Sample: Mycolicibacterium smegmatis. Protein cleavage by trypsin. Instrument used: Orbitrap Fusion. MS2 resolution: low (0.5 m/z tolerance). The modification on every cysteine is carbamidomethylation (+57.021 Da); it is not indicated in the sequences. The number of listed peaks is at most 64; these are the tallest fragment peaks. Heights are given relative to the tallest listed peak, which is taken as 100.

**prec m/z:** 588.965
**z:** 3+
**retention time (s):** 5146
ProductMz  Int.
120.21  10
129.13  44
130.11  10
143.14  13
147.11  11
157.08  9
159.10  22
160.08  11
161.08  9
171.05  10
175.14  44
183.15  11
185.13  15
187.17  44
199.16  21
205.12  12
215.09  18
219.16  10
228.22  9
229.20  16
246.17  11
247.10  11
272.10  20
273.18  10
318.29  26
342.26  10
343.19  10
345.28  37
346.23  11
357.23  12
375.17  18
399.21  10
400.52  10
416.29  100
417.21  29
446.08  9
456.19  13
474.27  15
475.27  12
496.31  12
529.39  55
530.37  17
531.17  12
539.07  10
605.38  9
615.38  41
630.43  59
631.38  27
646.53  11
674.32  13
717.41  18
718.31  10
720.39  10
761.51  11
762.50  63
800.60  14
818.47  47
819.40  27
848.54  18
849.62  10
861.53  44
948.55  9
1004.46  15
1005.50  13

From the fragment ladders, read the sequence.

The precursor ion at m/z 588.965 carries charge 3+, so its neutral mass is 1763.873 Da.

Series: y; read from: C-terminus; start: water plus a proton (19.018):
y1 175.14: +156.12 = R
y2 246.17: +71.03 = A
y3 345.28: +99.11 = V
y4 416.29: +71.01 = A
y5 529.39: +113.10 = L/I
y6 630.43: +101.04 = T
y7 761.51: +131.08 = M
y8 818.47: +56.96 = G
Intact peptide (MH+) less the final y ion: 946.41 = a gap (residues unknown)

From a start of one proton (1.007), the b ions read from the N-terminal end:
b 129.13: +128.12 = perhaps K/Q, or A + G (order unknown)
b 228.22: +99.09 = V
b 343.19: +114.97 = D
b 717.41: +374.22 = a gap (residues unknown)
b 848.54: +131.13 = M
b 1004.46: +155.92 = perhaps R, or G + V (order unknown)

From b 848.54, y 818.47 and the neutral mass: 98.88 = V

From these steps alone: (128.12 Da)VD(374.22 Da)MVGMTLAVAR. Leu and Ile weigh the same, so both are written L.

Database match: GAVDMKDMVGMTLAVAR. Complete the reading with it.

Gap 128.12 -> GA (128.059)
Gap 374.22 -> MKD (374.162)
Whole peptide: calculated 1763.873 Da, measured 1763.873.

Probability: 99%
Matched peaks: 175.14 (y1+), 246.17 (y2+), 345.28 (y3+), 416.29 (y4+), 529.39 (y5+), 630.43 (y6+), 761.51 (y7+), 818.47 (y8+), 646.53 (y12++), 129.13 (b2+), 228.22 (b3+), 343.19 (b4+), 717.41 (b7+), 848.54 (b8+), 1004.46 (b10+), 229.20 (y2-NH3+), 456.19 (b5-H2O+), 474.27 (b5+ or b9++), 417.21 (y4+ iso1), 530.37 (y5+ iso1), 631.38 (y6+ iso1), 718.31 (b7+ iso1), 819.40 (y8+ iso1), 849.62 (b8+ iso1)